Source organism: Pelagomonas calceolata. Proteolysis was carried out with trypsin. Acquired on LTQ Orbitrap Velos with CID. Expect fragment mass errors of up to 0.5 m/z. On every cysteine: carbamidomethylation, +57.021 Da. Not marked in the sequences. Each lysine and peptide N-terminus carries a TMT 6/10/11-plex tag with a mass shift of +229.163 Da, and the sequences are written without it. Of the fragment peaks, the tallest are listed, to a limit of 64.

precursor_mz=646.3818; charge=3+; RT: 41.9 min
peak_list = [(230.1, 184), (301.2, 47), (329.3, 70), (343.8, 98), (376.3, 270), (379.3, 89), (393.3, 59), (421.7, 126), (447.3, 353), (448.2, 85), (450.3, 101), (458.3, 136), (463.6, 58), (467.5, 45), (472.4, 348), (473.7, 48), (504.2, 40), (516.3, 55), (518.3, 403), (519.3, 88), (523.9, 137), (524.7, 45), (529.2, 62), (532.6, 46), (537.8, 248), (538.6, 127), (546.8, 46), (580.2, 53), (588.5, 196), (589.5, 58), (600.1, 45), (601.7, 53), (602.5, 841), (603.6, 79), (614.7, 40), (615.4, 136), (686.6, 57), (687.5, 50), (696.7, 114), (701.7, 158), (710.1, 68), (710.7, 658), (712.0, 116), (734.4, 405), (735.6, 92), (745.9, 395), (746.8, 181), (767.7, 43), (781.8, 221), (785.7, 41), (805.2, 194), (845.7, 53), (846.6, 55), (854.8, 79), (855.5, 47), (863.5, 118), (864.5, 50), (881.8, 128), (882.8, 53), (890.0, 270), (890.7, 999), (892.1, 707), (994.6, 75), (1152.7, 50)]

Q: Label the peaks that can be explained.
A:
mz,ion
602.5,b7^2
710.7,b9^2
734.4,y5
518.3,y3
745.9,b10^2
447.3,y2
472.4,b5^2
376.3,y1
537.8,b6^2
781.8,b11^2
805.2,y11^2
421.7,b4^2
863.5,y6
343.8,b2^2
735.6,y5 13C
519.3,y3 13C
448.2,y2 13C
994.6,y7
329.3,b1
393.3,b3^2
1152.7,y9
864.5,y6 13C
301.2,a1

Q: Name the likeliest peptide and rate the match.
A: VKVGTMESEAAK
Confidence: 0.99
Could also be: -